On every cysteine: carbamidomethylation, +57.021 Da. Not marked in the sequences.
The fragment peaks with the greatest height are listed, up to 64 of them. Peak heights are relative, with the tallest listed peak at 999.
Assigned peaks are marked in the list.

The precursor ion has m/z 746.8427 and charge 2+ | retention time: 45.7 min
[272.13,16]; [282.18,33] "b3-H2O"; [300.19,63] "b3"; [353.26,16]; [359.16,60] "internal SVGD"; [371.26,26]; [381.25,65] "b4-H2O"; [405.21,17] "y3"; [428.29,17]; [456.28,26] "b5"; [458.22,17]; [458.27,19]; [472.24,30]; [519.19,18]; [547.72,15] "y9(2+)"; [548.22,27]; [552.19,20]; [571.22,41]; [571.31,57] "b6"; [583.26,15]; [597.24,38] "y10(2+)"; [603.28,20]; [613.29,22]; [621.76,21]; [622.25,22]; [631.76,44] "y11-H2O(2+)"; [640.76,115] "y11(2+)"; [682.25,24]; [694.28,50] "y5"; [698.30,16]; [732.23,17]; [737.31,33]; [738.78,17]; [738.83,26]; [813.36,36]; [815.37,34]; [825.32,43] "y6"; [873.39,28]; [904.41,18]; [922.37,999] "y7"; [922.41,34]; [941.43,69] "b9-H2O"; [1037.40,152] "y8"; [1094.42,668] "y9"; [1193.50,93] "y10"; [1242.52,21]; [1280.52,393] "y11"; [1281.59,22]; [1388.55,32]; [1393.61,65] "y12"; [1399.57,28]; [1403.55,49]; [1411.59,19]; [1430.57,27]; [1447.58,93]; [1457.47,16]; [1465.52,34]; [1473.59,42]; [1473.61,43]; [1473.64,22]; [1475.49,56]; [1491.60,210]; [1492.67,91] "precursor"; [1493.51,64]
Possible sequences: {"VISVGDPMCEETR": "99%"}
Formula: C60H101N17O23S2
Calculated mass: 1491.6698 Da
Bond coverage: 9 of 12
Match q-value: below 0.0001
Stretches of unproven order: C9-E10, E11-R13

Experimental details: The sample was digested using trypsin. Measured on timsTOF Pro.